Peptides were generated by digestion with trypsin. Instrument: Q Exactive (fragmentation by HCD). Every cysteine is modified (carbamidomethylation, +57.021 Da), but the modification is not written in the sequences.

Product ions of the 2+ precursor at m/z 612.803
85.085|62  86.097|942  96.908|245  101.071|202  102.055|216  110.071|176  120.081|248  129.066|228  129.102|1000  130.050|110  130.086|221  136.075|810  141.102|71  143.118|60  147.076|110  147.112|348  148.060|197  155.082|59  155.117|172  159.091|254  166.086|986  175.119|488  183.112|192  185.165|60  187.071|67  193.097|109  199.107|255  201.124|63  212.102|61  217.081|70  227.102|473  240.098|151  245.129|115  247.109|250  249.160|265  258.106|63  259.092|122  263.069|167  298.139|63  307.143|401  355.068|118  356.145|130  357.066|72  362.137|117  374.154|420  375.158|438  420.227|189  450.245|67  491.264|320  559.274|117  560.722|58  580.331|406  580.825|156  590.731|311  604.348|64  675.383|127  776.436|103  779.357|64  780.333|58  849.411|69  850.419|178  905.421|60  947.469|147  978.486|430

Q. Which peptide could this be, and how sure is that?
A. VM(ox)DSTAIALCK [99%]

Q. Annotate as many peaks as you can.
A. 147.112: y1 +K, 307.143: y2 +C, 420.227: y3 +L, 491.264: y4 +A, 604.348: y5 +I, 675.383: y6 +A, 776.436: y7 +T, 978.486: y9 +DS, 247.109: b2 +VM(ox), 362.137: b3 +D, 129.102: y1-H2O, 130.086: y1-NH3, 183.112: b2-CH4SO, 298.139: b3-CH4SO, 86.097: L/I immonium

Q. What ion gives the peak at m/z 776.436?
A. The ion observed at m/z 776.436 is y7. It represents the last 7 residues (TAIALCK), charge 1+.

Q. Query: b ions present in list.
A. b2 and b3.

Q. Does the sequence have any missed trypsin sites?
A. Count: 0.